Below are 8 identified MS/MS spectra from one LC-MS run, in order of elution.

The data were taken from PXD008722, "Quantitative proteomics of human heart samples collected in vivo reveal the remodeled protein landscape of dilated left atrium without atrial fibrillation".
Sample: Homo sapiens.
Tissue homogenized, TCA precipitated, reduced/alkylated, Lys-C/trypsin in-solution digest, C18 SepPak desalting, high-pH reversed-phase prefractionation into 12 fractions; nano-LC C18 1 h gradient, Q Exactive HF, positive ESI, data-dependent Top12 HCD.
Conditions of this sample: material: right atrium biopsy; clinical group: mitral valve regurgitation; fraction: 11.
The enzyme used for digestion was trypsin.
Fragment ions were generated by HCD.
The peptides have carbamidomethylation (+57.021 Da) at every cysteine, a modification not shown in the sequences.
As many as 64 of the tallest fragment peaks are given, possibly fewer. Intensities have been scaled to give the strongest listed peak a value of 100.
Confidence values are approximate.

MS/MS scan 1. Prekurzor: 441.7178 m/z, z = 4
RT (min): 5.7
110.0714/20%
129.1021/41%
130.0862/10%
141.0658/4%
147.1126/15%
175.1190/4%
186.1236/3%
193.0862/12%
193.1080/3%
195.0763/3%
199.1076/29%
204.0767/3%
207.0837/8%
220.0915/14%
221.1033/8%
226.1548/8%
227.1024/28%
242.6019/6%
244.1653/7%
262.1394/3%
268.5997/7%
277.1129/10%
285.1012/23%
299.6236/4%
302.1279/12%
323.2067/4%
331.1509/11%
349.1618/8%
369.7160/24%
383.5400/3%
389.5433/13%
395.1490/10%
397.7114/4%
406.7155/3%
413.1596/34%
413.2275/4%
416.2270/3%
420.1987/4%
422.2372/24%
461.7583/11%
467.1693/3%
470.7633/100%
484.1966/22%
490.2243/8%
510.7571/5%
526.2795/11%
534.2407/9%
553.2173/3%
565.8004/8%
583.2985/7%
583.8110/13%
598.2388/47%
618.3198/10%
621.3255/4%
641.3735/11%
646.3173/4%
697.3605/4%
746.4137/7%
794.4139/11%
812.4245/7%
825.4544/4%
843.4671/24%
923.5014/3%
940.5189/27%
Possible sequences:
#1 HM(ox)QANPEPPKKNNDK | 99%
Monoisotopic mass: 1762.8421 Da; Mass error: +0.0 ppm; Cleavages seen: 11 of 14; From protein: Ras suppressor protein 1 (RSU1, Q15404); Residues whose order the peaks leave open: H1-M2, P6-E7
Interpreted peaks: immonium H = 110.0714; y1-H2O = 129.1021; y1-NH3 = 130.0862; y1 = 147.1126; internal PE-CO = 199.1076; b3 2+ = 207.0837; b2-CH4SO = 221.1033; internal PK = 226.1548; internal PE = 227.1024; b4 2+ = 242.6019; y2 = 262.1394; b2 = 285.1012; b5 2+ = 299.6236; internal PPK = 323.2067; b3-CH4SO = 349.1618; y10 3+ = 389.5433; b3-H2O = 395.1490; b3 = 413.1596; y7-H2O 2+ = 413.2275; b4-CH4SO = 420.1987; y7 2+ = 422.2372; y8-H2O 2+ = 461.7583; b4-NH3 = 467.1693; y8 2+ = 470.7633; b4 = 484.1966; y4 = 490.2243; y9-H2O 2+ = 526.2795; b5-CH4SO = 534.2407; y10 2+ = 583.8110; b5 = 598.2388; y5 = 618.3198; internal PKKNND = 697.3605; y6 = 746.4137; y7-H2O = 825.4544; y7 = 843.4671; y8-NH3 = 923.5014; y8 = 940.5189

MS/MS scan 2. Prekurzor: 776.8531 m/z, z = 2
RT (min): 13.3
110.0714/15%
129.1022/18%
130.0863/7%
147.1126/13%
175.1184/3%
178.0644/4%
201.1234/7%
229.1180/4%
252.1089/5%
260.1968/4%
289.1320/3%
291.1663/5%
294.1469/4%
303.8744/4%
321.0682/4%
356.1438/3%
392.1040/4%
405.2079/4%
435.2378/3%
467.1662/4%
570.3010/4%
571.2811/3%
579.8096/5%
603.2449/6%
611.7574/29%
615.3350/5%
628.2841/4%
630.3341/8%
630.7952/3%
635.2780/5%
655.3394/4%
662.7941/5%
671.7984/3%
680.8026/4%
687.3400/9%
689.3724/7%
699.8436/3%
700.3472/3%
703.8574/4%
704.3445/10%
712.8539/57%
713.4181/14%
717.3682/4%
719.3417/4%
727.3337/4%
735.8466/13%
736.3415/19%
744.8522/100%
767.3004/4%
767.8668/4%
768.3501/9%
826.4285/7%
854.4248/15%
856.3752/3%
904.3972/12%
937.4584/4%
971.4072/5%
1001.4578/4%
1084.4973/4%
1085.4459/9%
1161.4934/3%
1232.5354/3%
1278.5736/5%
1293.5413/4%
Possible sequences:
#1 DIANRFHM(ox)M(ox)NGSK | 99%
Monoisotopic mass: 1551.6922 Da; Mass error: -0.4 ppm; Cleavages seen: 9 of 12; From protein: Isoleucine--tRNA ligase, mitochondrial (IARS2, Q9NSE4); Residues whose order the peaks leave open: A3-R5, G11-S12
Interpreted peaks: immonium H = 110.0714; y1-H2O = 129.1022; y1-NH3 = 130.0863; y1 = 147.1126; a2 = 201.1234; b2 = 229.1180; y3 = 291.1663; y4 = 405.2079; b5 = 570.3010; y11-CH4SO 2+ = 630.7952; y6-CH4SO = 635.2780; y11 2+ = 662.7941; y12-CH4SO 2+ = 687.3400; a6 = 689.3724; b6-NH3 = 700.3472; b6 = 717.3682; y12 2+ = 719.3417; p-CH4SO 2+ = 744.8522; a7 = 826.4285; b7 = 854.4248; b8-CH4SO = 937.4584; b8 = 1001.4578; b9-CH4SO = 1084.4973

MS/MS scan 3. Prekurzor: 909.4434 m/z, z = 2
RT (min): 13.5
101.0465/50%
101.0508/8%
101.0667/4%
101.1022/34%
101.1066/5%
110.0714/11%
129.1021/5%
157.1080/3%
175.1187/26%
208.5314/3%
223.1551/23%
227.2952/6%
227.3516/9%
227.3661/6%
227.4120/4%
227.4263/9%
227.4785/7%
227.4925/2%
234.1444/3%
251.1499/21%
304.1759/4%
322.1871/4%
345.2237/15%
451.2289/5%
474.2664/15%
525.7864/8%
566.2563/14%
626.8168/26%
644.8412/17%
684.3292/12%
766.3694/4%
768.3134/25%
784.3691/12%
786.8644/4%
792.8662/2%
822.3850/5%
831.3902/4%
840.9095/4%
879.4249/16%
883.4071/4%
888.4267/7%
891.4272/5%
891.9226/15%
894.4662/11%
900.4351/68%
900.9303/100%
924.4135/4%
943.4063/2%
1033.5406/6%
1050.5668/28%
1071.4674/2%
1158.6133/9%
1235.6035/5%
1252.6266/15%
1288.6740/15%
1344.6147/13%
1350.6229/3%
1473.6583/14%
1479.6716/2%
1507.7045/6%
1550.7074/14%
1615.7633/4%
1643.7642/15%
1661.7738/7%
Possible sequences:
#1 HIAEDSDRKYEEVAR | 99%
Monoisotopic mass: 1816.8704 Da; Mass error: +1.0 ppm; Cleavages seen: 12 of 14; From protein: Tropomyosin beta chain (TPM2, P07951); Residues whose order the peaks leave open: S6-D7, Y10-E11
Interpreted peaks: immonium K = 101.1066; immonium H = 110.0714; y1-H2O = 157.1080; y1 = 175.1187; a2 = 223.1551; b2 = 251.1499; b3-H2O = 304.1759; b3 = 322.1871; y3 = 345.2237; b4 = 451.2289; y4 = 474.2664; y8 2+ = 525.7864; b5 = 566.2563; y10 2+ = 626.8168; y11 2+ = 684.3292; y6 = 766.3694; b7 = 768.3134; y13 2+ = 784.3691; b13 2+ = 786.8644; b14 2+ = 822.3850; y14 2+ = 840.9095; y7 = 894.4662; p-H2O 2+ = 900.4351; p-NH3 2+ = 900.9303; b8 = 924.4135; y8-NH3 = 1033.5406; y8 = 1050.5668; y10-NH3 = 1235.6035; y10 = 1252.6266; b11 = 1344.6147; y11-NH3 = 1350.6229; b12 = 1473.6583; y12-NH3 = 1479.6716; y13-NH3 = 1550.7074; a14 = 1615.7633; b14 = 1643.7642

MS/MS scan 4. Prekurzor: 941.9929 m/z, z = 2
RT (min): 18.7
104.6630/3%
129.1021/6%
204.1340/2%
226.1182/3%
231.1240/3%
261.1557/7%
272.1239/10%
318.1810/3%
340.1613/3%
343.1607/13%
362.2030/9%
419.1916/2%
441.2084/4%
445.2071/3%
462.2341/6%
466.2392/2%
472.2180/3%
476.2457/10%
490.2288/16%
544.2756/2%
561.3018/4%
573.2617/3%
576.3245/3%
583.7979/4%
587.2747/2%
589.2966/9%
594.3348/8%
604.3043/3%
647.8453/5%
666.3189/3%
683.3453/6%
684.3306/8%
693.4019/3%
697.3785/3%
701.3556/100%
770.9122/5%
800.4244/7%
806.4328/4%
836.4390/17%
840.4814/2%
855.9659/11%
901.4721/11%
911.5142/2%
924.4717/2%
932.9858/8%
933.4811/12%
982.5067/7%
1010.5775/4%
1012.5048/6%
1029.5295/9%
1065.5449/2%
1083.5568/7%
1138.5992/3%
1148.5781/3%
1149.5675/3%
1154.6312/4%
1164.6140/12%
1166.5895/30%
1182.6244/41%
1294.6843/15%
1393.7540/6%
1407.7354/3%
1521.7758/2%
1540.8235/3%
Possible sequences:
#1 GDVAFVKHQTVPQNTGGK | 99%
Monoisotopic mass: 1881.9697 Da; Mass error: +0.8 ppm; Cleavages seen: 15 of 17; From protein: Serotransferrin (TF, P02787); Residues whose order the peaks leave open: G1-D2, G17-K18
Interpreted peaks: y1-H2O = 129.1021; y2 = 204.1340; internal PQ = 226.1182; y3 = 261.1557; b3 = 272.1239; internal VAF = 318.1810; internal PQN = 340.1613; b4 = 343.1607; y4 = 362.2030; internal PQNT = 441.2084; a5 = 462.2341; internal HQTV = 466.2392; b5-H2O = 472.2180; y5 = 476.2457; b5 = 490.2288; a6 = 561.3018; y11 2+ = 583.7979; y6-NH3 = 587.2747; b6 = 589.2966; y6 = 604.3043; y12 2+ = 647.8453; y7-H2O = 683.3453; y7-NH3 = 684.3306; y13 2+ = 697.3785; y7 = 701.3556; y14 2+ = 770.9122; y8 = 800.4244; y15 2+ = 806.4328; b8-H2O = 836.4390; y16 2+ = 855.9659; y9 = 901.4721; p-H2O 2+ = 932.9858; p-NH3 2+ = 933.4811; b9 = 982.5067; y10-NH3 = 1012.5048; y10 = 1029.5295; b10-H2O = 1065.5449; b10 = 1083.5568; y11-H2O = 1148.5781; y11-NH3 = 1149.5675; a11 = 1154.6312; b11-H2O = 1164.6140; y11 = 1166.5895; b11 = 1182.6244; y12 = 1294.6843; y13 = 1393.7540; b13 = 1407.7354; b14 = 1521.7758; y14 = 1540.8235

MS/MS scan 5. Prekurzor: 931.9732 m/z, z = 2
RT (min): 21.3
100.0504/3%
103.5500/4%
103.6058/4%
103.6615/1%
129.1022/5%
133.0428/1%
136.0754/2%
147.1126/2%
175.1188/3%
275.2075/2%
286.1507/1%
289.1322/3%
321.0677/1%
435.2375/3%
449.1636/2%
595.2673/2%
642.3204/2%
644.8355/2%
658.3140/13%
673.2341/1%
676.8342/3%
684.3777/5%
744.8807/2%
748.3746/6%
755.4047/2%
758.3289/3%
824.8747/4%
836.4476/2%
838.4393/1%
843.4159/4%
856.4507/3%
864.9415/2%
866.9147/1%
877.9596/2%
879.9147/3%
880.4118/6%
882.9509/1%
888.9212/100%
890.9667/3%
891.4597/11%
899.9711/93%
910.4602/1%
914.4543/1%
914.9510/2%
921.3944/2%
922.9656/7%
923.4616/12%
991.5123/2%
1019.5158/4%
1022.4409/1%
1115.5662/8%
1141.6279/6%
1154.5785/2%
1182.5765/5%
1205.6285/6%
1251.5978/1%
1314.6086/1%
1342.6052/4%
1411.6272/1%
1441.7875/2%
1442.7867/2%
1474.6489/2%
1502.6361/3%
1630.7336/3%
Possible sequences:
#1 RETGVDLTKDNM(ox)ALQR | 90%
Monoisotopic mass: 1861.9316 Da; Mass error: +0.1 ppm; Cleavages seen: 4 of 15; From protein: Stress-70 protein, mitochondrial (HSPA9, P38646); Residues whose order the peaks leave open: R1-E2, T3-D6, L7-D10, N11-Q15
Interpreted peaks: y1 = 175.1188; b2 = 286.1507; b6 = 658.3140; y6-CH4SO = 684.3777; y6 = 748.3746; p-CH4SO 2+ = 899.9711; p-H2O 2+ = 922.9656; p-NH3 2+ = 923.4616; b10 = 1115.5662; y10-CH4SO = 1141.6279; y10 = 1205.6285

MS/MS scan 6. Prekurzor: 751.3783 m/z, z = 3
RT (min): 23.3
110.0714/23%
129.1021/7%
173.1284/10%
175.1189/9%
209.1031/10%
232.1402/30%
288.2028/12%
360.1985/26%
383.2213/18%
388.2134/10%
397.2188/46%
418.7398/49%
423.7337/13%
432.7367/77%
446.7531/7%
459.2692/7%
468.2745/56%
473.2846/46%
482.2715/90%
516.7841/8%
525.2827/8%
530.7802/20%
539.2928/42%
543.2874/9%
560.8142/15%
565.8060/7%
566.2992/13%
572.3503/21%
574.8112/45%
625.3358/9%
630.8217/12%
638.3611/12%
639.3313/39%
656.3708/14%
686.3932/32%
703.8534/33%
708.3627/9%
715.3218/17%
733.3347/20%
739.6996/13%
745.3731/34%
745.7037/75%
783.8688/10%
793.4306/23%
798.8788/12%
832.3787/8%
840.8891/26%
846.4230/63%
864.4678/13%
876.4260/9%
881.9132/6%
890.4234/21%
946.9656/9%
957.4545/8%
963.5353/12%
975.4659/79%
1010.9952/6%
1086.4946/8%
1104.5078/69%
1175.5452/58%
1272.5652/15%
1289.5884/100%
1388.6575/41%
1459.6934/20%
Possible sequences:
#1 EREKLHAVNAEECNVLQGR | 99%
Monoisotopic mass: 2251.1128 Da; Mass error: +0.1 ppm; Cleavages seen: 16 of 18; From protein: Enoyl-CoA delta isomerase 2 (ECI2, O75521); Residues whose order the peaks leave open: R2-K4
Interpreted peaks: immonium H = 110.0714; y1 = 175.1189; internal HA = 209.1031; y2 = 232.1402; y3 = 360.1985; b6-H2O 2+ = 388.2134; b6 2+ = 397.2188; b7-H2O 2+ = 423.7337; b7 2+ = 432.7367; y4 = 473.2846; b8 2+ = 482.2715; b4-H2O = 525.2827; b9-NH3 2+ = 530.7802; b9 2+ = 539.2928; b4 = 543.2874; b10-H2O 2+ = 565.8060; b10-NH3 2+ = 566.2992; y5 = 572.3503; b10 2+ = 574.8112; b11-NH3 2+ = 630.8217; b5-H2O = 638.3611; b11 2+ = 639.3313; b5 = 656.3708; y6 = 686.3932; b12 2+ = 703.8534; y18 3+ = 708.3627; p-H2O 3+ = 745.3731; p-NH3 3+ = 745.7037; b13 2+ = 783.8688; b6 = 793.4306; y14 2+ = 798.8788; b14-NH3 2+ = 832.3787; b14 2+ = 840.8891; y7 = 846.4230; b7 = 864.4678; b15-NH3 2+ = 881.9132; b15 2+ = 890.4234; b16 2+ = 946.9656; y8-H2O = 957.4545; b8 = 963.5353; y8 = 975.4659; b17 2+ = 1010.9952; y9-H2O = 1086.4946; y9 = 1104.5078; y10 = 1175.5452; y11-NH3 = 1272.5652; y11 = 1289.5884; y12 = 1388.6575; y13 = 1459.6934

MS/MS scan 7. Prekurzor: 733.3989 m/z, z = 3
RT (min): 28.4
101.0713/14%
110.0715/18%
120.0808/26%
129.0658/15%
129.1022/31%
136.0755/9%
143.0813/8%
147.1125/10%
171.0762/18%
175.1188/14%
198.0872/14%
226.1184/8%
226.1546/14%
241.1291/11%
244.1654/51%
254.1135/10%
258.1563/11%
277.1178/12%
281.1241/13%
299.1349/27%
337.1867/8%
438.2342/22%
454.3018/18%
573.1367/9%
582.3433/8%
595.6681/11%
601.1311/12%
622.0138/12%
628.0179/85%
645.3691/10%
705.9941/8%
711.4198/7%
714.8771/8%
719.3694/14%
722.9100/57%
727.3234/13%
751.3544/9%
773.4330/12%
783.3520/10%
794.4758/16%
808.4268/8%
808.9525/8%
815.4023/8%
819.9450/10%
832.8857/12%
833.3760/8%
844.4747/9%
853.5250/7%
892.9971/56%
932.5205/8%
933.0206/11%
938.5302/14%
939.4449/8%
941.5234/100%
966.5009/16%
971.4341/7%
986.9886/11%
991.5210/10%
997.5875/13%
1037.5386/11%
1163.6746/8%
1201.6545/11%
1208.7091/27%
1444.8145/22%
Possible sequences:
#1 GASTPPAATPPSPKGSPAATPLPK | 99%
Monoisotopic mass: 2197.1743 Da; Mass error: +0.3 ppm; Cleavages seen: 13 of 23; From protein: Nascent polypeptide-associated complex subunit alpha, muscle-specific form (NACA, E9PAV3); Residues whose order the peaks leave open: G1-A2, S3-T4, P10-S12, P13-K14, G15-S16, P17-T20, P21-L22
Interpreted peaks: a2 = 101.0713; b2 = 129.0658; y1-H2O = 129.1022; internal AA = 143.0813; y1 = 147.1125; b3-H2O = 198.0872; y2-H2O = 226.1546; y2 = 244.1654; b4-H2O = 299.1349; internal PPAA = 337.1867; internal PPAAT = 438.2342; y4 = 454.3018; y12 2+ = 582.3433; y15 2+ = 722.9100; y16 2+ = 773.4330; y8 = 794.4758; y17 2+ = 808.9525; y18 2+ = 844.4747; y19 2+ = 892.9971; y20-H2O 2+ = 932.5205; y20-H2O 2+ isotope = 933.0206; y10 = 938.5302; y20 2+ = 941.5234; y12 = 1163.6746; y15 = 1444.8145

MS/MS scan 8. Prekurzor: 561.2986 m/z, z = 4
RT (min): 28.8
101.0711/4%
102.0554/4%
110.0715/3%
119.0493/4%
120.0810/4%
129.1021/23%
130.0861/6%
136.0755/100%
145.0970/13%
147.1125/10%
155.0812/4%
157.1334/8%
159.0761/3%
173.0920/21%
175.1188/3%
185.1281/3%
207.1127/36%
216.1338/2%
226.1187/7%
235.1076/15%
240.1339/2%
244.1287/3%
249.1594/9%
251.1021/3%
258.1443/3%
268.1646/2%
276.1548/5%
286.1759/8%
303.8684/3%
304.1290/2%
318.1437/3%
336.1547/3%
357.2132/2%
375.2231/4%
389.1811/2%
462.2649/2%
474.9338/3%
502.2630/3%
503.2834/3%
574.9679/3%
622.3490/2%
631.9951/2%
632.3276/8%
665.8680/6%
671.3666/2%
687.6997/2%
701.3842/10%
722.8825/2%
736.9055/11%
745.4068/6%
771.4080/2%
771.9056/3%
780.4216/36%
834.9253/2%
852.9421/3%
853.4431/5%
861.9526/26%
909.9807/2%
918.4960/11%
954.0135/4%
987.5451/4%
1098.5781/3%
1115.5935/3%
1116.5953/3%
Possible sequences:
#1 YATALYSAASKQNKLEQVEK | 99%
Monoisotopic mass: 2241.1641 Da; Mass error: +0.5 ppm; Cleavages seen: 17 of 19; From protein: ATP synthase peripheral stalk subunit OSCP, mitochondrial (ATP5PO, P48047); Residues whose order the peaks leave open: Y1-A2, N13-K14
Interpreted peaks: immonium Q = 101.0711; immonium E = 102.0554; y1-H2O = 129.1021; y1-NH3 = 130.0861; immonium Y = 136.0755; internal AT-CO = 145.0970; y1 = 147.1125; internal AT-H2O = 155.0812; internal AL-CO = 157.1334; internal SA = 159.0761; internal AT = 173.0920; internal AL = 185.1281; a2 = 207.1127; internal SK = 216.1338; internal ATA-H2O = 226.1187; b2 = 235.1076; internal ATA = 244.1287; internal YS = 251.1021; y2-H2O = 258.1443; internal TAL-H2O = 268.1646; y2 = 276.1548; internal TAL = 286.1759; b3-H2O = 318.1437; b3 = 336.1547; y3-H2O = 357.2132; y3 = 375.2231; b4-H2O = 389.1811; b5-H2O = 502.2630; y4 = 503.2834; y15 3+ = 574.9679; y10 2+ = 622.3490; y5 = 632.3276; y11 2+ = 665.8680; y12 2+ = 701.3842; y13 2+ = 736.9055; y6 = 745.4068; y14-NH3 2+ = 771.9056; y14 2+ = 780.4216; y15-H2O 2+ = 852.9421; y15-NH3 2+ = 853.4431; y15 2+ = 861.9526; y16-NH3 2+ = 909.9807; y16 2+ = 918.4960; y17 2+ = 954.0135; y8 = 987.5451; y9-NH3 = 1098.5781; y9 = 1115.5935; y9 isotope = 1116.5953